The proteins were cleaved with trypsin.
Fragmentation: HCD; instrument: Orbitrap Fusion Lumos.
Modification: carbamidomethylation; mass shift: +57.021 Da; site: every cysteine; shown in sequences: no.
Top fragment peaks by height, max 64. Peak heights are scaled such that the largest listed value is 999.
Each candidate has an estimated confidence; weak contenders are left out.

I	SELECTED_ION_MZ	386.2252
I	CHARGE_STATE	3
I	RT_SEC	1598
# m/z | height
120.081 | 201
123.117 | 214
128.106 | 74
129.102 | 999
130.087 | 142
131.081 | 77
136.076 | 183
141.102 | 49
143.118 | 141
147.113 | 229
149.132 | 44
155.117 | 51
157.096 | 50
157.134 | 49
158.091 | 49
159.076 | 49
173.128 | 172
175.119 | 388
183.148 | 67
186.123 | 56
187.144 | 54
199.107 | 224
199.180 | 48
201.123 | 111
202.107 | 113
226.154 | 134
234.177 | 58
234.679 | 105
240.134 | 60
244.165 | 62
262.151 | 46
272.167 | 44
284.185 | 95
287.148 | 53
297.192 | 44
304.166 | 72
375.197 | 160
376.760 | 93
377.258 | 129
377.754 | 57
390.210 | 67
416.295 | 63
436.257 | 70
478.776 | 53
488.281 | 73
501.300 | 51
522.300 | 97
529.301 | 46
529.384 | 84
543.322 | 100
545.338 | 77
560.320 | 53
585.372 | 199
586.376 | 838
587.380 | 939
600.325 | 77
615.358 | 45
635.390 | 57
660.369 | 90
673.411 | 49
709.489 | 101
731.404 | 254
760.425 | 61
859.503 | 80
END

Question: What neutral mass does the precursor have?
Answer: Mass (neutral) 1155.654 Da, computed as (m/z − 1.00728) × 3.

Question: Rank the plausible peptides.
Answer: LSPKAATLAER (0.99)

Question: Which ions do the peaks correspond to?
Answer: 175.119 [y1], 731.404 [y7], 173.128 [a2], 375.197 [y3], 201.123 [b2], 522.300 [y10^2], 660.369 [y6], 859.503 [y8], 488.281 [y4], 304.166 [y2], 478.776 [y9^2], 158.091 [y1-NH3]

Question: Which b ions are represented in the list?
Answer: b2.

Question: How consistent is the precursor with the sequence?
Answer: Error in ppm: -6.4 (calculated m/z 386.2277).

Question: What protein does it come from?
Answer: Serpin H1 (SERPINH1, P50454), residues 36 to 46.